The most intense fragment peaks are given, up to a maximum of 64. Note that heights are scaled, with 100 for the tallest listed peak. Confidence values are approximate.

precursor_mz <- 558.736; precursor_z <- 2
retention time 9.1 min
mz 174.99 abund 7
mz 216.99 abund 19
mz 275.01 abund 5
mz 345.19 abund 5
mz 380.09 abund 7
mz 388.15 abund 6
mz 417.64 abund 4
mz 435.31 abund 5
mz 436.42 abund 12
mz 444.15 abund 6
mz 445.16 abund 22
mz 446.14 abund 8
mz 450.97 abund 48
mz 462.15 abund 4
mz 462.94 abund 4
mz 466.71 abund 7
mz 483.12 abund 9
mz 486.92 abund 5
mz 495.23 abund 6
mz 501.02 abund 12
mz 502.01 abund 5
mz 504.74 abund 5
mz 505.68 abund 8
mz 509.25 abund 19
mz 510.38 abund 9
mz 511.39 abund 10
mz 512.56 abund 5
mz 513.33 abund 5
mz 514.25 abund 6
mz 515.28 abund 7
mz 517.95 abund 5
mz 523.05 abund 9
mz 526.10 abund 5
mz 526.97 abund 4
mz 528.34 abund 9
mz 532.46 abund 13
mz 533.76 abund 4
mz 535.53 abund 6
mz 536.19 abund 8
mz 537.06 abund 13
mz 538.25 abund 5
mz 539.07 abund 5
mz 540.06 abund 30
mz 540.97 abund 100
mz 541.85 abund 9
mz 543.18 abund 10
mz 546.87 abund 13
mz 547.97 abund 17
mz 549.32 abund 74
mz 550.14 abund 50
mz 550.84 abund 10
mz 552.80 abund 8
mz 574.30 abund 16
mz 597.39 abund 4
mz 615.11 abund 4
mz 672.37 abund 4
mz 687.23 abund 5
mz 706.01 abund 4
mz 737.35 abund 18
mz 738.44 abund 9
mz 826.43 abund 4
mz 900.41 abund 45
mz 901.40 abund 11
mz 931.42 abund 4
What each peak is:
174.99	y1
388.15	y3
445.16	y4
574.30	y5
737.35	y6
900.41	y7
450.97	y7^2+
216.99	b2
380.09	b3
543.18	b4
672.37	b5
549.32	p-18^2+
446.14	y4 isotope
738.44	y6 isotope
901.40	y7 isotope
Shortlist: {"SEYM(+31.99)EGNVR": "good"}
Modified residues: dioxidation on M4
Elemental formula: C44H69N13O19S
Calculated monoisotopic mass: 1115.4553 Da
Measured neutral mass: 1115.457 Da
Residues whose order the peaks leave open: S1-E2, N7-V8

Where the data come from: Sample conditions: organism: Homo sapiens; material: aortic valve tissue extracellular vesicles. Digestion of the proteins employed trypsin. Instrument and fragmentation method: Orbitrap Fusion Lumos, CID. MS2 resolution: low (0.5 m/z tolerance).